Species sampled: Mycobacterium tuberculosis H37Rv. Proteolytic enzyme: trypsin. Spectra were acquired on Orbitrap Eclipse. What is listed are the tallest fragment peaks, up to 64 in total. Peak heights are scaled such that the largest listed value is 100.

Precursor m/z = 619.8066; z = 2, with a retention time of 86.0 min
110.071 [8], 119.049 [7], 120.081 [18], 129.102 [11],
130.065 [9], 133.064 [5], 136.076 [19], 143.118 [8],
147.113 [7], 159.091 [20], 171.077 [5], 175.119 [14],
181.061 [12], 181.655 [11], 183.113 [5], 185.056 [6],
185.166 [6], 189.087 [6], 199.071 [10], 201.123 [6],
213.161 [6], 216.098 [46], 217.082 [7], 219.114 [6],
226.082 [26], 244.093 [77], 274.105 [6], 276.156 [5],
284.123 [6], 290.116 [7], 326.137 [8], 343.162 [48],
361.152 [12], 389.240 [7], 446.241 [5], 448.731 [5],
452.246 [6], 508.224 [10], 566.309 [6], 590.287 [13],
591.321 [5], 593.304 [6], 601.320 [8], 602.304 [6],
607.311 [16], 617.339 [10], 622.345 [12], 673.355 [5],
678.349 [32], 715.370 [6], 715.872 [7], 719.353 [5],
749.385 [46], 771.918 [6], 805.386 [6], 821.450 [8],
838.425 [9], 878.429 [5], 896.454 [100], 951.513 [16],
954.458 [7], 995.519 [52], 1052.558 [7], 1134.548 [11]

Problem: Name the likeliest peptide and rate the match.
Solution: {"NEVFAAW[Dioxidation]IEK": 0.90}

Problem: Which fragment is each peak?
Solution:
- 120.081: immonium F
- 129.102: y1-H2O+
- 147.113: y1+
- 159.091: immonium W
- 216.098: a2+
- 219.114: internal FA
- 226.082: b2-H2O+
- 244.093: b2+
- 276.156: y2+
- 290.116: internal AW[Dioxidation]
- 326.137: b3-NH3+
- 343.162: b3+
- 361.152: internal AAW[Dioxidation]
- 389.240: y3+
- 448.731: y7++
- 508.224: internal FAAW[Dioxidation]
- 590.287: y4-NH3+
- 607.311: y4+
- 678.349: y5+
- 749.385: y6+
- 896.454: y7+
- 995.519: y8+

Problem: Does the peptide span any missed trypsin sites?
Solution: None present.

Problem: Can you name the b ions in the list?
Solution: b2 and b3.

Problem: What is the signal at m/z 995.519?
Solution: m/z 995.519 = y8+; the last 8 residues (VFAAWIEK), charge 1+.

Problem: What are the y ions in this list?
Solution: y1, y2, y3, y4, y5, y6, y7 and y8.